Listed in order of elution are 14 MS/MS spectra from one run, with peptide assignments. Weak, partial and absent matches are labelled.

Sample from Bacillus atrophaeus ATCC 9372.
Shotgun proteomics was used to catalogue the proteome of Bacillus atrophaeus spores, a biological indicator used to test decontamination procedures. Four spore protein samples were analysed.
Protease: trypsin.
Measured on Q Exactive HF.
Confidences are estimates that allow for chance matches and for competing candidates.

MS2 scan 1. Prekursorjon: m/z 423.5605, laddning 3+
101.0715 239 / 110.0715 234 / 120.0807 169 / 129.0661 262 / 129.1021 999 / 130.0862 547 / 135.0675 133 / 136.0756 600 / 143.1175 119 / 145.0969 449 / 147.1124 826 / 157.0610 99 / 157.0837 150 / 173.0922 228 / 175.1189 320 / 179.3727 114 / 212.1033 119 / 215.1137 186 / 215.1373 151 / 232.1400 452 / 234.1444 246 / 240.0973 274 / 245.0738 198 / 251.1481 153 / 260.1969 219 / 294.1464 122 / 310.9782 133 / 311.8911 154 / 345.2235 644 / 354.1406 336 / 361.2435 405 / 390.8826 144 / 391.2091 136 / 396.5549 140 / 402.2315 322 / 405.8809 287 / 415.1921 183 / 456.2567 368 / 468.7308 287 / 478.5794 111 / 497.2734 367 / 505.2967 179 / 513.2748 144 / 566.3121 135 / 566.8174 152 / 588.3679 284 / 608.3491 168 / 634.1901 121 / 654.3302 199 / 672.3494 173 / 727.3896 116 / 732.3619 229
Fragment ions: {"immonium F": 120.0807, "y1-H2O": 129.1021, "y1-NH3": 130.0862, "y1": 147.1124, "y4-NH3++": 215.1373, "y2": 234.1444, "b7++": 468.7308, "y8++": 497.2734}
Sequences that fit: {"M(ox)KDRFELVSK": "high"}
Intensity explained: 27%
Bond coverage: 4 of 9
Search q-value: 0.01

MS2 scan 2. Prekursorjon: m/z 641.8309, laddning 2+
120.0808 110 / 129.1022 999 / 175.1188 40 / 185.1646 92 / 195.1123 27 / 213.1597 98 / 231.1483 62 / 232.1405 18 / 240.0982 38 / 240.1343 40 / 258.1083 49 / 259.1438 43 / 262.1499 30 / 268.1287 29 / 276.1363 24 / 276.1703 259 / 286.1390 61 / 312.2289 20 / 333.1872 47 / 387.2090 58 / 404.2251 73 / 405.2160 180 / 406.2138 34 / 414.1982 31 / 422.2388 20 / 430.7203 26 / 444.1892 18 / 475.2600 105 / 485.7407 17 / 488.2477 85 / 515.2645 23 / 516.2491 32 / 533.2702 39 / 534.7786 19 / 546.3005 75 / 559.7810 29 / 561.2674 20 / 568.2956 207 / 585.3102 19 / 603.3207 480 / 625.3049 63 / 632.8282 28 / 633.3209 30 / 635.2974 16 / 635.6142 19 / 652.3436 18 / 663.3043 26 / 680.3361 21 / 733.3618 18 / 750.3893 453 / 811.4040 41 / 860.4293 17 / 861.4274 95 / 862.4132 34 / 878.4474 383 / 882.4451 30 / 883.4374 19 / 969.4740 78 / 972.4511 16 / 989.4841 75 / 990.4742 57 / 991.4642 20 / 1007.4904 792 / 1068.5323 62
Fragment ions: {"immonium F": 120.0808, "y1": 175.1188, "y2": 232.1405, "int(EQ-H2O)": 240.0982, "int(EQ)": 258.1083, "b2-NH3": 259.1438, "int(QF)": 276.1363, "b2": 276.1703, "y3": 333.1872, "y4": 404.2251, "b3": 405.2160, "y9-H2O++": 430.7203, "y5": 475.2600, "b4-H2O": 515.2645, "b4-NH3": 516.2491, "b4": 533.2702, "y6": 546.3005, "y11-NH3++": 559.7810, "y11++": 568.2956, "y7-H2O": 585.3102, "y7": 603.3207, "prec-H2O++": 632.8282, "prec-NH3++": 633.3209, "a5": 652.3436, "b5": 680.3361, "y8-NH3": 733.3618, "y8": 750.3893, "y9-H2O": 860.4293, "b8-H2O": 861.4274, "b8-NH3": 862.4132, "y9": 878.4474, "y10-H2O": 989.4841, "y10": 1007.4904}
Sequences that fit: {"FKEQFGAAATGR": "very high"}
Intensity explained: 64%
Bond coverage: 11 of 11
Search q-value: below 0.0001

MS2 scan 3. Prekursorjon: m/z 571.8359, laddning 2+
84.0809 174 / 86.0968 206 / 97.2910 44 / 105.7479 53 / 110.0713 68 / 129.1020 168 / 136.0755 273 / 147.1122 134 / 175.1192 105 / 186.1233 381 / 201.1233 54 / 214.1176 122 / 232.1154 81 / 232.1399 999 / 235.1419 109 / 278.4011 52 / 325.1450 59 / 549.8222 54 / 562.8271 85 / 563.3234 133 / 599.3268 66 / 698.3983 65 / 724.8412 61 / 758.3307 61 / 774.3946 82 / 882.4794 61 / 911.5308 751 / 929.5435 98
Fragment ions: {"immonium L/I": 86.0968, "y1": 175.1192, "a2": 186.1233, "int(VT)": 201.1233, "b2": 214.1176, "y2": 232.1399, "prec-H2O++": 562.8271, "prec-NH3++": 563.3234, "y5-NH3": 599.3268, "y6-NH3": 698.3983, "b8": 911.5308, "y8": 929.5435}
Sequences that fit: {"NVTLVIRDGR": "high"}
Intensity explained: 67%
Bond coverage: 3 of 9
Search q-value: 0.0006

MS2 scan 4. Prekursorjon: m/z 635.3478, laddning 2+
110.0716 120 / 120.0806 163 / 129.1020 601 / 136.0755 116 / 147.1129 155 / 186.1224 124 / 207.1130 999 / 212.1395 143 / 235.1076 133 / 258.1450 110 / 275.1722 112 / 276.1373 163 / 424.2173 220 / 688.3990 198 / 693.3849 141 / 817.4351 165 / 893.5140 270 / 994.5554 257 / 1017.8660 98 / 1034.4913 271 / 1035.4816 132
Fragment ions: {"y1-H2O": 129.1020, "immonium Y": 136.0755, "y1": 147.1129, "y2-H2O": 186.1224, "b2-CH4SO": 212.1395, "int(SLG)": 258.1450, "b2": 276.1373, "y4": 424.2173, "y7": 693.3849, "y9": 893.5140, "y10": 994.5554}
Sequences that fit: {"M(ox)KTSLGLVYGGK": "high"}
Intensity explained: 49%
Bond coverage: 5 of 11
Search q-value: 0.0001

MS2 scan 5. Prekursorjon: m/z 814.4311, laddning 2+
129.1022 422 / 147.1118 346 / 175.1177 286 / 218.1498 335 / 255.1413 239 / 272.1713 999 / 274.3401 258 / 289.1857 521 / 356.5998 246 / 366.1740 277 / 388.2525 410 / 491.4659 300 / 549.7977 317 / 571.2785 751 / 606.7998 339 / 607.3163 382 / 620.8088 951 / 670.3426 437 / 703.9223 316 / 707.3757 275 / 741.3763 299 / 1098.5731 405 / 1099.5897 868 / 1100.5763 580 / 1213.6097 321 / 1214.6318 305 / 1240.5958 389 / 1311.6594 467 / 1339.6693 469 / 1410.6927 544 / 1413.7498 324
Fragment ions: {"y1-H2O": 129.1022, "y1": 147.1118, "y2": 218.1498, "y3": 289.1857, "y4": 388.2525, "b9++": 571.2785, "b10++": 620.8088, "b11++": 670.3426, "b13++": 741.3763, "b10": 1240.5958, "b11": 1339.6693, "b12": 1410.6927}
Sequences that fit: {"KMDRFTQYAVVAAK": "high"}
Intensity explained: 44%
Bond coverage: 5 of 13
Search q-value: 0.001

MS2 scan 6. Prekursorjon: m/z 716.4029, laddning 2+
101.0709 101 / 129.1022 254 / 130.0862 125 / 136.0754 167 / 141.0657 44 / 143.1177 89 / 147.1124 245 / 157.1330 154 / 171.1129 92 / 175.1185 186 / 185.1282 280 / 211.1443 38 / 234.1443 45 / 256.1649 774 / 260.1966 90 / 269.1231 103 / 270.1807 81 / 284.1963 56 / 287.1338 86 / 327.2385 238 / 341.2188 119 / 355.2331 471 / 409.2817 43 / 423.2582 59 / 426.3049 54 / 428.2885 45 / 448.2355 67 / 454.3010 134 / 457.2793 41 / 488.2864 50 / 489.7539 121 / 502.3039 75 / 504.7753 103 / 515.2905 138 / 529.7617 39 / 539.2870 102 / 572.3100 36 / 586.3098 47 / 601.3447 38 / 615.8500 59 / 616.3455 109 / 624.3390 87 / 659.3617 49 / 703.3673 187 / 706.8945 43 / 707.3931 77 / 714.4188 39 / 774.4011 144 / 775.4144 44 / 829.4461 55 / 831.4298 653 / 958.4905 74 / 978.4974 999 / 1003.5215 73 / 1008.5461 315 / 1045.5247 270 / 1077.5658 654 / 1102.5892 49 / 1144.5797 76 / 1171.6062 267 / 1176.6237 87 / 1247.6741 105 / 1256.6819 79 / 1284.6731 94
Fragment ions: {"int(AV-CO)": 143.1177, "a2": 157.1330, "int(AV)": 171.1129, "y1": 175.1185, "b2": 185.1282, "b3": 256.1649, "int(AVV)": 270.1807, "int(IAV)": 284.1963, "a4": 327.2385, "b4": 355.2331, "a5": 426.3049, "b5": 454.3010, "y9++": 489.7539, "y4": 515.2905, "y10++": 539.2870, "y5": 616.3455, "y12++": 624.3390, "y6": 703.3673, "prec-H2O++": 707.3931, "y7": 774.4011, "y8": 831.4298, "y9": 978.4974, "y10": 1077.5658, "y11": 1176.6237, "y12": 1247.6741}
Sequences that fit: {"AIAVVFGASTPKDR": "very high"}
Intensity explained: 62%
Bond coverage: 10 of 13
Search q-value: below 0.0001

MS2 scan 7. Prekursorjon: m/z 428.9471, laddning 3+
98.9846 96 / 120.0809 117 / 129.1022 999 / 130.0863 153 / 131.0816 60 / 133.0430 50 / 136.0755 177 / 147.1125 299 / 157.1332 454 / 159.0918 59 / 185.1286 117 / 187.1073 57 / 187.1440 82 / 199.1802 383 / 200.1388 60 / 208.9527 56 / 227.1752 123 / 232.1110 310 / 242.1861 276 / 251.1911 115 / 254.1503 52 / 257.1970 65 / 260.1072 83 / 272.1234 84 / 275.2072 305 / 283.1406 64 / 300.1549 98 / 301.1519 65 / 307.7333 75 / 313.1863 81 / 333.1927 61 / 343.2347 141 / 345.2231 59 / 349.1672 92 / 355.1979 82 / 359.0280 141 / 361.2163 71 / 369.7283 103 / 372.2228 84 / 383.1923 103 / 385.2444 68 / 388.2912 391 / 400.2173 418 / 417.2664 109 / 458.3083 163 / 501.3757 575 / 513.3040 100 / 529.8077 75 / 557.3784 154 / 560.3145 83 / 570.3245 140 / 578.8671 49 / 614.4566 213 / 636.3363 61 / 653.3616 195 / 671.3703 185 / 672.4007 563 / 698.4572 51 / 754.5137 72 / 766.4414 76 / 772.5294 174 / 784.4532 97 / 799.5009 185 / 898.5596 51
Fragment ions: {"y1-H2O": 129.1022, "y1-NH3": 130.0863, "y1": 147.1125, "y4++": 251.1911, "y2-H2O": 257.1970, "int(GDV)": 272.1234, "y2": 275.2072, "b3-H2O": 283.1406, "b3": 301.1519, "y5++": 307.7333, "a4": 372.2228, "b4-NH3": 383.1923, "int(LGTL)": 385.2444, "y3": 388.2912, "b4": 400.2173, "y4": 501.3757, "b5": 513.3040, "b6": 570.3245, "y11++": 578.8671, "y5": 614.4566, "b7-H2O": 653.3616, "b7": 671.3703, "y7-H2O": 754.5137, "b8-H2O": 766.4414, "y7": 772.5294, "b8": 784.4532}
Sequences that fit: {"KGDVLGTLILKK": "very high"}
Intensity explained: 51%
Bond coverage: 10 of 11
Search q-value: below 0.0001

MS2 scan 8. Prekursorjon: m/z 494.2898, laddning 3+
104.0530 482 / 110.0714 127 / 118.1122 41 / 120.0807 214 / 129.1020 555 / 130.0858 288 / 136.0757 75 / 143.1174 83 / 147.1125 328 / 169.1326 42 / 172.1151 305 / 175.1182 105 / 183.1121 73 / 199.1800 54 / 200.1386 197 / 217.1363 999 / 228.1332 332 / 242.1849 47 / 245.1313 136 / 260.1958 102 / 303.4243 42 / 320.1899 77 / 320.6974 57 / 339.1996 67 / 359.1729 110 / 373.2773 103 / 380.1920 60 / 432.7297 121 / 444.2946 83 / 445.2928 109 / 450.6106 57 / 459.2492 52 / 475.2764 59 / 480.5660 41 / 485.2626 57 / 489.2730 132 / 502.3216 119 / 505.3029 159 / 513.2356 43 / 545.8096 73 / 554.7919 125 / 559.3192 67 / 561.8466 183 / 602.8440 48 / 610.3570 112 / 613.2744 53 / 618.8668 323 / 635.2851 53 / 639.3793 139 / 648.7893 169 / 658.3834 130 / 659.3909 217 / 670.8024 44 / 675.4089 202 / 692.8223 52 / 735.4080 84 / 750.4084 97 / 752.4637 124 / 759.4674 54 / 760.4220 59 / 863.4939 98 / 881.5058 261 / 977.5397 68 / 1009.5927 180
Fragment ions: {"immonium M": 104.0530, "immonium H": 110.0714, "y1-H2O": 129.1020, "y1-NH3": 130.0858, "y1": 147.1125, "a2": 217.1363, "y2-H2O": 242.1849, "b2": 245.1313, "y2": 260.1958, "y5++": 320.1899, "b3": 359.1729, "y3": 373.2773, "int(EIH)": 380.1920, "y11+++": 450.6106, "y4": 502.3216, "y8++": 505.3029, "b9++": 554.7919, "y9++": 561.8466, "y10-NH3++": 610.3570, "y10++": 618.8668, "y5": 639.3793, "y11++": 675.4089, "y6": 752.4637, "y7-H2O": 863.4939, "y7": 881.5058, "y8": 1009.5927}
Sequences that fit: {"MLNLKEIHELIK": "very high"}
Intensity explained: 60%
Bond coverage: 11 of 11
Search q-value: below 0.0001
Probable co-eluting peptide: GGLVVDIGVR/2 at m/z 492.80, with y1 175.1182, b3 228.1332, y4 444.2946, y5 559.3192, y6 658.3834

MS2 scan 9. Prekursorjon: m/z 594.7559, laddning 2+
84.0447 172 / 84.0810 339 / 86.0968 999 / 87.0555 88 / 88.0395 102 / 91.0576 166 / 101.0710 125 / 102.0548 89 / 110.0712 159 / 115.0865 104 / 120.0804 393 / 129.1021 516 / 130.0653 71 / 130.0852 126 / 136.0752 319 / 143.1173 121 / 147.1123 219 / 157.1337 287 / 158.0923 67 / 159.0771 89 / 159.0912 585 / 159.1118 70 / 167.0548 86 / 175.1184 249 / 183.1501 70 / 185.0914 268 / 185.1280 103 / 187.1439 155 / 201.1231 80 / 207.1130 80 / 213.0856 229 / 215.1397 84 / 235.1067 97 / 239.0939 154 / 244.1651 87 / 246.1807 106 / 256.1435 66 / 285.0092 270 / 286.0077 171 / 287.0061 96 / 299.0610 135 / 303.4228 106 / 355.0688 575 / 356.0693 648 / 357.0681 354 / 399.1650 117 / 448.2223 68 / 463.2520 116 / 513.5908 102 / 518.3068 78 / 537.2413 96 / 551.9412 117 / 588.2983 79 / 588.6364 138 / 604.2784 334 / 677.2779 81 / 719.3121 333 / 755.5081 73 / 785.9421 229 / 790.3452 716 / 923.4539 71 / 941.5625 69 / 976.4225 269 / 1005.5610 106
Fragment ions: {"immonium E-H2O": 84.0447, "immonium N": 87.0555, "a1": 88.0395, "immonium E": 102.0548, "y1-NH3": 158.0923, "immonium W": 159.0912, "y1": 175.1184, "a2": 185.0914, "b2": 213.0856, "b3": 399.1650, "y8++": 537.2413, "y4": 604.2784, "y5": 719.3121, "y6": 790.3452, "y7": 976.4225}
Sequences that fit: {"DPWADWNER": "very high"}
Intensity explained: 29%
Bond coverage: 6 of 8
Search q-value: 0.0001

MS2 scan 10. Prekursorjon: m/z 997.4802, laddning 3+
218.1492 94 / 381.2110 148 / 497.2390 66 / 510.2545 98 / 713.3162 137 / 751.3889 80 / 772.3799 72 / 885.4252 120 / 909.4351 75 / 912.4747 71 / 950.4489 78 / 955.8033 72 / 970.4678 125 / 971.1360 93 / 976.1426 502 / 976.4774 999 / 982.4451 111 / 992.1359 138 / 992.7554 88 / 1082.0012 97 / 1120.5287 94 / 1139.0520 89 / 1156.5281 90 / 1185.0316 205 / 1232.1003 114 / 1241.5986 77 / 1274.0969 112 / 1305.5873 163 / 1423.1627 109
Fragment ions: {"y2": 218.1492, "y3": 381.2110, "b4": 497.2390, "y4": 510.2545, "b6": 713.3162, "y7": 751.3889, "prec-CH4SO+++": 976.1426, "prec-CH4SO+++ isotope": 976.4774, "b16++": 982.4451, "b18++": 1120.5287, "b21-H2O++": 1232.1003, "b22++": 1305.5873}
Sequences that fit: {"RPQDTDM(ox)VIFRENTEDIYAGIEYAK": "high"}
Intensity explained: 60%
Bond coverage: 7 of 24
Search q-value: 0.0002

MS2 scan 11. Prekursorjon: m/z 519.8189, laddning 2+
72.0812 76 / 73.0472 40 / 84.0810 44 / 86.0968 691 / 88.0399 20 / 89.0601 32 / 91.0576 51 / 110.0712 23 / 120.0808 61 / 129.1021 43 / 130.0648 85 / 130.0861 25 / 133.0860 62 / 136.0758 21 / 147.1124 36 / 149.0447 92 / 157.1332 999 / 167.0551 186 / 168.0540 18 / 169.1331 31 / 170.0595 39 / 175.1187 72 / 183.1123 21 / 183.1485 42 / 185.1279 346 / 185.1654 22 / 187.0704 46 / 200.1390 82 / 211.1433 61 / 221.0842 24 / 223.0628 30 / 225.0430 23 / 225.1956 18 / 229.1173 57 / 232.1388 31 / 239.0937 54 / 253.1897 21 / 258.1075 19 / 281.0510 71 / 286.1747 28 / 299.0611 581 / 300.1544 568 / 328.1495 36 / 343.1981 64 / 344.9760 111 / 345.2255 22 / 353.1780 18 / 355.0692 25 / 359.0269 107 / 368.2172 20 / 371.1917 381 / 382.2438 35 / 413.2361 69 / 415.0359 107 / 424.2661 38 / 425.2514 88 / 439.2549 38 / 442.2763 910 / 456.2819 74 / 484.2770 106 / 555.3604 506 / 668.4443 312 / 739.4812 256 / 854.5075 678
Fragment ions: {"immonium L/I": 86.0968, "immonium D": 88.0399, "a2": 157.1332, "y1": 175.1187, "int(IP-CO)": 183.1485, "b2": 185.1279, "int(DA)": 187.0704, "int(IP)": 211.1433, "int(ID)": 229.1173, "y2": 232.1388, "b3": 300.1544, "a4": 343.1981, "y3": 345.2255, "b4-H2O": 353.1780, "b4": 371.1917, "int(IDAL)": 413.2361, "y4-H2O": 424.2661, "y4-NH3": 425.2514, "y4": 442.2763, "a5": 456.2819, "b5": 484.2770, "y5": 555.3604, "y6": 668.4443, "y7": 739.4812, "y8": 854.5075}
Sequences that fit: {"AIDALIPIGR": "very high"}
Intensity explained: 73%
Bond coverage: 8 of 9
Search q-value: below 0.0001

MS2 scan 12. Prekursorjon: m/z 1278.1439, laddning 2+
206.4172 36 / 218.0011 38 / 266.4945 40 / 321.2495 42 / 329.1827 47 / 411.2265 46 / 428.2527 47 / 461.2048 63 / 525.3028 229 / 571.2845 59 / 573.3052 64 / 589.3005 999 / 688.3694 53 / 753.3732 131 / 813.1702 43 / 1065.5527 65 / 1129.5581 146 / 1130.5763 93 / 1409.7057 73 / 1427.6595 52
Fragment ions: {"b3": 329.1827, "b4-NH3": 411.2265, "b4": 428.2527, "y5-CH4SO": 525.3028, "y5-H2O": 571.2845, "y5": 589.3005, "y6": 688.3694, "b7-NH3": 753.3732, "y11": 1129.5581, "b13-NH3": 1409.7057}
Sequences that fit: {"QSIVENVTQGEQIPAMAAVPPTM(ox)K": "low"}

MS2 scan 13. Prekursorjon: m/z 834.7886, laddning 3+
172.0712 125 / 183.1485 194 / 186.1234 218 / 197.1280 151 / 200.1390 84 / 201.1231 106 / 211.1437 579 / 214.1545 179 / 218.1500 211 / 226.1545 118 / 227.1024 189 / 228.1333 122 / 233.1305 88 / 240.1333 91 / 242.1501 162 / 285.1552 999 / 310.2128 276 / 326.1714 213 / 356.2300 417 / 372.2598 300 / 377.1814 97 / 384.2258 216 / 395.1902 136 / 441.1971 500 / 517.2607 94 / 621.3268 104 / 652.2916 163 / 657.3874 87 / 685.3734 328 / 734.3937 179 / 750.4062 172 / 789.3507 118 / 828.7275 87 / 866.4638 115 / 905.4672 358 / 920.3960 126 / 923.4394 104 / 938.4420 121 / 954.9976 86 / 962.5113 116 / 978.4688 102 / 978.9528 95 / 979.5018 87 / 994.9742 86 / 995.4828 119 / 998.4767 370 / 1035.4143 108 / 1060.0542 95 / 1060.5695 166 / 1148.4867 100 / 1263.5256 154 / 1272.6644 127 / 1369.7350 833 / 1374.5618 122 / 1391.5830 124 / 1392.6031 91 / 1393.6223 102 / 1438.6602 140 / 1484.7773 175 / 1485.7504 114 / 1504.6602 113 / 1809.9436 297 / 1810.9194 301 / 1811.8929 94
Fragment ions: {"b3": 285.1552, "int(VPI)": 310.2128, "int(VPE)": 326.1714, "a4": 356.2300, "y3": 372.2598, "b4": 384.2258, "int(PEVD)": 441.1971, "y6": 657.3874, "y12++": 685.3734, "y16++": 905.4672, "y17++": 954.9976, "y19++": 1060.0542, "y11": 1272.6644, "y12": 1369.7350, "y13": 1484.7773, "y16": 1809.9436}
Sequences that fit: {"VANVPIVPEVDPPEELFAVDPKK": "high"}
Intensity explained: 43%
Bond coverage: 9 of 22
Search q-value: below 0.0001
Probable co-eluting peptide: QLTSVQGGLLIQDLDMHGFDDAK/3 at m/z 834.41, with y2 218.1500, b2 242.1501, y6 652.2916, y7 789.3507, y8 920.3960, y9 1035.4143, y11 1263.5256, y12 1391.5830

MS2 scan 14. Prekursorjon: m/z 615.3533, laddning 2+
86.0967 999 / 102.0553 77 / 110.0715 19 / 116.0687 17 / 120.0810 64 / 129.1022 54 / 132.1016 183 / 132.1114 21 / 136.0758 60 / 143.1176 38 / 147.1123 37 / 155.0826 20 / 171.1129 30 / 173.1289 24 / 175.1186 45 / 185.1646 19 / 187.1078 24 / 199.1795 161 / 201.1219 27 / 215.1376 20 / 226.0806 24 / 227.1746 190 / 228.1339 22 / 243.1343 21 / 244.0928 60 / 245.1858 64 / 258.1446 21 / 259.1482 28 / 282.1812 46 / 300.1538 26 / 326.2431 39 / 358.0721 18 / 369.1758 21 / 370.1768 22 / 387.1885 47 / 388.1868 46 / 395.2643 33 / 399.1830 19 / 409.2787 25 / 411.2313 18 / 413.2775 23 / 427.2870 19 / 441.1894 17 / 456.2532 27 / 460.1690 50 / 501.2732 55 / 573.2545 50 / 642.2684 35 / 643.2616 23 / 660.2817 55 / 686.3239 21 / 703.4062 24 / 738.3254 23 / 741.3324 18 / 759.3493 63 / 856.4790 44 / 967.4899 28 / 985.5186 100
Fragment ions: {"immonium L/I": 86.0967, "immonium E": 102.0553, "y1": 132.1016, "int(SL-CO)": 173.1289, "int(VS)": 187.1078, "a2": 199.1795, "int(SL)": 201.1219, "int(EI-CO)": 215.1376, "int(EN-H2O)": 226.0806, "b2": 227.1746, "int(EI)": 243.1343, "int(EN)": 244.0928, "y2": 245.1858, "b3": 326.2431, "b4-H2O": 395.2643, "b4": 413.2775, "int(SENE)": 460.1690, "b8": 856.4790, "b9": 985.5186}
Sequences that fit: {"ILVSLSENEII": "very high"}
Intensity explained: 64%
Bond coverage: 6 of 10
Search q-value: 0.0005